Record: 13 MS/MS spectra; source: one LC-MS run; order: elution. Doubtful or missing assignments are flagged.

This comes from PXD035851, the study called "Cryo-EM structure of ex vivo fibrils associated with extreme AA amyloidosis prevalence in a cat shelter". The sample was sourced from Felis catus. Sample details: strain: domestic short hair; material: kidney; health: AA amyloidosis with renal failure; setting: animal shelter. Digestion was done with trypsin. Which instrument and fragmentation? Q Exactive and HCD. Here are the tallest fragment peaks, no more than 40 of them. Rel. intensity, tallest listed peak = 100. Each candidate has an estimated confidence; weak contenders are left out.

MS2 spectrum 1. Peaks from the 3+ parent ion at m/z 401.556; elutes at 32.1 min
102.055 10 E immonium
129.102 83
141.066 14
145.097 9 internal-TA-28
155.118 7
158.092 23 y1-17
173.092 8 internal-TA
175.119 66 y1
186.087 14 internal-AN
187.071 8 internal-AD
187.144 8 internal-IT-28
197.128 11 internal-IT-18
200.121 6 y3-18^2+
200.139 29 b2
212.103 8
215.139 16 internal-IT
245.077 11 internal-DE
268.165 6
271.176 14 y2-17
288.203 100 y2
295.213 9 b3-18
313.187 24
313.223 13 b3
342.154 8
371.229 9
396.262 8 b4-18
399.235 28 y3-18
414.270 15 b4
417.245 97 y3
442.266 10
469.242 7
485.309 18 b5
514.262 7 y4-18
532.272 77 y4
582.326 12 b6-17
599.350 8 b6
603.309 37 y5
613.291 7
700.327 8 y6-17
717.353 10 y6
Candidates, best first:
- AKITANADELR with an M+1 precursor (confidence 0.98)
Mods: none | Chemical formula: C50H88N16O18 | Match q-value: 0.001

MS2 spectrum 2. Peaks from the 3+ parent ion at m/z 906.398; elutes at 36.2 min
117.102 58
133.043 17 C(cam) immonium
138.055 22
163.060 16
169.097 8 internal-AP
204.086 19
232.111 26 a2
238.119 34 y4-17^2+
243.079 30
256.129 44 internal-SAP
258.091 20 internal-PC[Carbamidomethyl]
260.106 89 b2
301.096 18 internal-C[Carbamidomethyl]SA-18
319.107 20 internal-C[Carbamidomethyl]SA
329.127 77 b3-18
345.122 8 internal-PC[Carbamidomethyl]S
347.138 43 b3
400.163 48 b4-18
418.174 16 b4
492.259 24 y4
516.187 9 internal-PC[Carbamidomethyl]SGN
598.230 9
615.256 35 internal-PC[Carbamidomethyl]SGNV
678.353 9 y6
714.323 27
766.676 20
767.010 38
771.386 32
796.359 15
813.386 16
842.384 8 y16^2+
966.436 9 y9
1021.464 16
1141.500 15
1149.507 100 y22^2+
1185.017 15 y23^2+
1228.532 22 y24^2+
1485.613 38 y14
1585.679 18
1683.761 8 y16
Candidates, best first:
- VC[Carbamidomethyl]SAPC[Carbamidomethyl]SGNVVVGTNSC[Carbamidomethyl]GAC[Carbamidomethyl]SVGC[Carbamidomethyl]KK with an M+2 precursor (confidence 0.90)
Mods: carbamidomethylation on C2, carbamidomethylation on C6, carbamidomethylation on C17, carbamidomethylation on C20 and carbamidomethylation on C24 | Chemical formula: C105H179N35O39S5 | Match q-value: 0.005

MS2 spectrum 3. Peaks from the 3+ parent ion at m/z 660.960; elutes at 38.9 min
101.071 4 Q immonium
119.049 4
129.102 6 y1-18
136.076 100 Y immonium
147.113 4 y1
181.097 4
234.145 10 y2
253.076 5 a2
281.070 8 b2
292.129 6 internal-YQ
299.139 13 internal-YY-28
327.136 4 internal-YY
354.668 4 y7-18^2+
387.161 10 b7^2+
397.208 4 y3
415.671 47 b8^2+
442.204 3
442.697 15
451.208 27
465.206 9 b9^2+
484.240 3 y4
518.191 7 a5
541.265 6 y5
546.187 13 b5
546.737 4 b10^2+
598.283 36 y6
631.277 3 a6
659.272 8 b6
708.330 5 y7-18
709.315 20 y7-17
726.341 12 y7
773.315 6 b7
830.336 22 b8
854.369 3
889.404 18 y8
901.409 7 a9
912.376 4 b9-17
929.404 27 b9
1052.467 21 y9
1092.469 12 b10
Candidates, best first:
- C[Pyro-carbamidomethyl]HAGHLNGVYYQGGSYSK (confidence 0.75)

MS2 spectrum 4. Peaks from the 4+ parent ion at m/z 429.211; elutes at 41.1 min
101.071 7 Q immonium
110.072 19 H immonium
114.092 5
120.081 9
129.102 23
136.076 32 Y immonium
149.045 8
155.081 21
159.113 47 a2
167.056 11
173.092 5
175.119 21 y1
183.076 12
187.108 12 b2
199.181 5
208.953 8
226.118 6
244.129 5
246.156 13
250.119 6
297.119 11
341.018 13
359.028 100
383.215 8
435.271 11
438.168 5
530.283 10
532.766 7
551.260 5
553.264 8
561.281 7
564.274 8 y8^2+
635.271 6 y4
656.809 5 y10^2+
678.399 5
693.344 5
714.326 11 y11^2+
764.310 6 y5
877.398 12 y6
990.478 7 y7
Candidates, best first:
- VSVDGQHLLEYC[Carbamidomethyl]HR with an M+1 precursor (confidence 0.99)
Mods: carbamidomethylation on C12 | Chemical formula: C73H113N23O23S | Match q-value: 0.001

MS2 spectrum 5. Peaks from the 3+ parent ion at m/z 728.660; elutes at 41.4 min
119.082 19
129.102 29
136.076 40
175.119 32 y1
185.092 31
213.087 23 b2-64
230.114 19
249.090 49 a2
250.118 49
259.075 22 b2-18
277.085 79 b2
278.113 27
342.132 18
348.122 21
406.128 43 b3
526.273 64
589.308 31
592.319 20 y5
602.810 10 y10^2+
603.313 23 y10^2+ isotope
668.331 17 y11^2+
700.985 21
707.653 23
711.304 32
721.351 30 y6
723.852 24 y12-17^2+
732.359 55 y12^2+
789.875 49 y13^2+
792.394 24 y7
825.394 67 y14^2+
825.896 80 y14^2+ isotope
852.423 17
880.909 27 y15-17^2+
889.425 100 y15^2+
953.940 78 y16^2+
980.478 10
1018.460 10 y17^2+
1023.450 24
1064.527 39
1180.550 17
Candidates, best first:
- M[Oxidation]EEQADQMRQQAEAFQAR with an M+1 precursor (confidence 0.99)
Mods: oxidation on M1 | Chemical formula: C87H139N29O33S2 | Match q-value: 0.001

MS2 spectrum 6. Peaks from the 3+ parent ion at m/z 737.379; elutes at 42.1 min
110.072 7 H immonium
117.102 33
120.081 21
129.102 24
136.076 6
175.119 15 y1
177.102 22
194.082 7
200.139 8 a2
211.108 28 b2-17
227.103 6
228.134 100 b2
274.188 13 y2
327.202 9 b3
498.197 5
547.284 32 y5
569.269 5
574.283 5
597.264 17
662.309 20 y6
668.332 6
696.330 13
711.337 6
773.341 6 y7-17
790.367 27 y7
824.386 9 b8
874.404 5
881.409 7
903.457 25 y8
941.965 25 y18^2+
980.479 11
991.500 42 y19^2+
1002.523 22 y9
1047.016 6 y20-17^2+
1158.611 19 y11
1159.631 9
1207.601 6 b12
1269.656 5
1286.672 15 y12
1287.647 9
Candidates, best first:
- VQVSSEGHVQGVVLQDGSEVR with an M+1 precursor (confidence 0.99)
Mods: none | Chemical formula: C92H153N29O34 | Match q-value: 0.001

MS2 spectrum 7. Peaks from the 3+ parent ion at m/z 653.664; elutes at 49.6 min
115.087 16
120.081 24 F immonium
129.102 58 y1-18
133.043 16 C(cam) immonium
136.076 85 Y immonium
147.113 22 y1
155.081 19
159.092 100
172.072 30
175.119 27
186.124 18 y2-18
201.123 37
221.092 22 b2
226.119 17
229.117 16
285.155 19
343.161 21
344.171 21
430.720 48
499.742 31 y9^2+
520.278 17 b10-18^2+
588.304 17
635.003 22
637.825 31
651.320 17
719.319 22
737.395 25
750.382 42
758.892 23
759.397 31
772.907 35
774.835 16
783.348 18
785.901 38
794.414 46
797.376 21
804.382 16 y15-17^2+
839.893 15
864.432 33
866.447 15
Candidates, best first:
- YGLC[Carbamidomethyl]AKPVAPQM[Oxidation]FGFAGK with an M+1 precursor (confidence 0.30)

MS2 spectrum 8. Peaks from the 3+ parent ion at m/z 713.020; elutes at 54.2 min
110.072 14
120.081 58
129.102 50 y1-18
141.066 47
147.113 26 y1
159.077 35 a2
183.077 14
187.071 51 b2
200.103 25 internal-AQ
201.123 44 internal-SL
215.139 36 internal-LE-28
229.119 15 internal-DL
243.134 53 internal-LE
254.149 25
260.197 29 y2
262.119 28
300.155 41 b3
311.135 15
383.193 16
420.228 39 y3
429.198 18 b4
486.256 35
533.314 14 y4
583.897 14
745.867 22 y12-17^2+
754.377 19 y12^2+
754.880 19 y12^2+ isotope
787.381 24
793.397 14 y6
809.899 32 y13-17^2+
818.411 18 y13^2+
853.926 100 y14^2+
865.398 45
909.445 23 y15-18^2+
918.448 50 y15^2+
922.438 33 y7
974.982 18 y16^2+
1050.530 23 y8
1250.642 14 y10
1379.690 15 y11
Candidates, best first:
- ADLEAQQESLKEEMLC[Carbamidomethyl]LK with an M+2 precursor (confidence 0.99)
Mods: carbamidomethylation on C16 | Chemical formula: C89H151N23O33S2 | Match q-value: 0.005

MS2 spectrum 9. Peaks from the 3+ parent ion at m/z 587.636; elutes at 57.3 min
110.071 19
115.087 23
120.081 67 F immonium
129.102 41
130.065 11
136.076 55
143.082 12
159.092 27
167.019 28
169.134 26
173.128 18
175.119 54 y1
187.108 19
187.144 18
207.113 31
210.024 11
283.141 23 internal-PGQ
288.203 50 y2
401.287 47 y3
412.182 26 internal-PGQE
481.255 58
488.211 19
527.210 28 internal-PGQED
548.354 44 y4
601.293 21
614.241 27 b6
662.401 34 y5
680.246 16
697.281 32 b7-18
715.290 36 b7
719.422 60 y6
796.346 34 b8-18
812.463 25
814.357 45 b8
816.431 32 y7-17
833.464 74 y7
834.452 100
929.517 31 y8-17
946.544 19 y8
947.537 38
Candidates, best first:
- SPGQEDTVLNGNFIIR with an M+1 precursor (confidence 0.90)
- SPGQEDTVLN[Deamidated]GNFIIR (confidence 0.10)
The extra dalton could be deamidation or an isotope peak.
Mods: none | Chemical formula: C76H122N22O26 | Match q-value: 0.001

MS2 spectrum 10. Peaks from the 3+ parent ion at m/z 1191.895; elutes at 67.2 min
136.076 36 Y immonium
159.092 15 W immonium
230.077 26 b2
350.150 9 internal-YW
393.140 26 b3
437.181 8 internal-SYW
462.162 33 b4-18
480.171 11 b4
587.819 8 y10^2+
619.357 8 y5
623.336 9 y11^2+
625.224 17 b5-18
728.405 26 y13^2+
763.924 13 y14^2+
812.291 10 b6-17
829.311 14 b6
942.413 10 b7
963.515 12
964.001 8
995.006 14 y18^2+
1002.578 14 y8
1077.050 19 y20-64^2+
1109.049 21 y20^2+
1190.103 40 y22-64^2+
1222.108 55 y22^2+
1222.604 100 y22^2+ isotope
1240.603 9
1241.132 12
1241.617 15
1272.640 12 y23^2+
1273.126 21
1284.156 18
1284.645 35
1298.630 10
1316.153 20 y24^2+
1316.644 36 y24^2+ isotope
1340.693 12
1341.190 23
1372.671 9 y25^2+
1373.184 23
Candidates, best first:
- NDYSYWLSTPEPMPM[Oxidation]SMAPIAGDNIRPFISR with an M+1 precursor (confidence 0.45)
- NDYSYWLSTPEPMPMSM[Oxidation]APIAGDNIRPFISR with an M+1 precursor (confidence 0.35)
- NDYSYWLSTPEPMP[Oxidation]MSMAPIAGDNIRPFISR with an M+1 precursor (confidence 0.15)
The fragments leave the site open.

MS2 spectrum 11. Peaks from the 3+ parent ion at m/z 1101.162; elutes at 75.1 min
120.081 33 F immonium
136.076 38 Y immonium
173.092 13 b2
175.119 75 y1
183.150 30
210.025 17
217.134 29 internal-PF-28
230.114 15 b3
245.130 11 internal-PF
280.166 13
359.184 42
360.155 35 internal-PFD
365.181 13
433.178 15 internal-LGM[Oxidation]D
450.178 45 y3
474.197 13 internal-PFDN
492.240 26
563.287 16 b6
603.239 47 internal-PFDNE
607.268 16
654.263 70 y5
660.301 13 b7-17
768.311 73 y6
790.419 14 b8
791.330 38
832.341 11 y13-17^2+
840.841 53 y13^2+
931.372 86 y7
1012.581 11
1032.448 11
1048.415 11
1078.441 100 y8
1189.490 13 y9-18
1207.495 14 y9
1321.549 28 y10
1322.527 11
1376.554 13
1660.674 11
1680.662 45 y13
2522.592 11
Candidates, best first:
- TAGYGINILGM[Oxidation]DPLSTPFDNEFYNGFC[Carbamidomethyl]DR with an M+1 precursor (confidence 0.65)
- TAGYGINILGMDP[Oxidation]LSTPFDNEFYNGFC[Carbamidomethyl]DR with an M+1 precursor (confidence 0.25)
The fragments leave the site open.

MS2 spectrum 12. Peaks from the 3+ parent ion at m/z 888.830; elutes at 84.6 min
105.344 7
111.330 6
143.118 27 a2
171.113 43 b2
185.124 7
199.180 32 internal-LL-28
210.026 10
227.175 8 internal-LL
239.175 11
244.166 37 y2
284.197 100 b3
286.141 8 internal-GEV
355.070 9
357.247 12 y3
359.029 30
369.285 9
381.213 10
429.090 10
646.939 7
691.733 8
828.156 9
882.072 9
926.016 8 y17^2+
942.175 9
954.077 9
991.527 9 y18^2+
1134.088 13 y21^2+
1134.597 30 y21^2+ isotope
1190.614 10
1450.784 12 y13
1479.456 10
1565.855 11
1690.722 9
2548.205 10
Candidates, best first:
- GLLIGEVMSTVLSQEGIDILTHLPK with an M+1 precursor (confidence 0.90)
Mods: none | Chemical formula: C119H203N29O37S | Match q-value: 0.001

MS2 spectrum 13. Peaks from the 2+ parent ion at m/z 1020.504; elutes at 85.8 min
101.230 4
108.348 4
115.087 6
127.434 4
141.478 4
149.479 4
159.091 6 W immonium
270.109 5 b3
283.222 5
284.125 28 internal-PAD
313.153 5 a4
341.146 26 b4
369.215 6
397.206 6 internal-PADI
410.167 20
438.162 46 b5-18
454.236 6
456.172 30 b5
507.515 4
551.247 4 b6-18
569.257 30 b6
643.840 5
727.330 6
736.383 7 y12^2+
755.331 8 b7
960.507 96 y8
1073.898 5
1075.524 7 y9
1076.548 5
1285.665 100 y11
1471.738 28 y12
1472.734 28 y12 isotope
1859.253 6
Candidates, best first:
- N[Deamidated]GPADIWPLDPLNGAWFR (confidence 0.90)
Mods: deamidation on N1 | Chemical formula: C96H134N24O26 | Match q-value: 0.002